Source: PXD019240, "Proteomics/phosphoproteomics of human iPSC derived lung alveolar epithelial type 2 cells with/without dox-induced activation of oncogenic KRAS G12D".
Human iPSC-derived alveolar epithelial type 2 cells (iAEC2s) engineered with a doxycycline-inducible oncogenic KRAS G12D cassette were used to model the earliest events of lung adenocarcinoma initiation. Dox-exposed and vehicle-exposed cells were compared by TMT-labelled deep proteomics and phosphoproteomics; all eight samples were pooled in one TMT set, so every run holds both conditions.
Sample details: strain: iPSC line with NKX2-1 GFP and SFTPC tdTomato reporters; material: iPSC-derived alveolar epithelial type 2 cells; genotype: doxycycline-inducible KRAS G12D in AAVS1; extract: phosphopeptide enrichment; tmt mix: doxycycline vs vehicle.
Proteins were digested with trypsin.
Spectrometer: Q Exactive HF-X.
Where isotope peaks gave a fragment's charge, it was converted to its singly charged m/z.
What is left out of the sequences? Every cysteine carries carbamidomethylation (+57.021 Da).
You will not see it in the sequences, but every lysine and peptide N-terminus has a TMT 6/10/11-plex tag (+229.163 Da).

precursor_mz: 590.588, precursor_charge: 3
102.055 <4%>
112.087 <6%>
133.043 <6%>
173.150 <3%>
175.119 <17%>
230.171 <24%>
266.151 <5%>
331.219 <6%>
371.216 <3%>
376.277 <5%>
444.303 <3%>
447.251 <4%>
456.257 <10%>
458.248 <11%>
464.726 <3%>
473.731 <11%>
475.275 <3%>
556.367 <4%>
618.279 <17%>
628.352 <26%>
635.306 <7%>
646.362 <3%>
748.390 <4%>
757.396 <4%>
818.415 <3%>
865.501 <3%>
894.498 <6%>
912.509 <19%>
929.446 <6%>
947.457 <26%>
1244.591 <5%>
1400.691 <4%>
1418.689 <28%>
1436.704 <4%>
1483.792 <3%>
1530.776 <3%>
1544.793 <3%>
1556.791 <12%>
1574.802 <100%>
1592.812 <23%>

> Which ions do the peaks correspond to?
102.055 → imm(E)
112.087 → imm(R-NH3)
133.043 → imm(C(cam))
175.119 → y1
230.171 → whole tag
331.219 → b1
371.216 → y3-NH3
444.303 → b2
458.248 → y4-NH3
473.731 → y8-H3PO4++
475.275 → y4
618.279 → y5-NH3
628.352 → b4-H3PO4
635.306 → y5
748.390 → y6
757.396 → b5-H3PO4

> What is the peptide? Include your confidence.
1. TLS[+79.9663]DES[+79.9663]LCSGRR (confidence 0.95)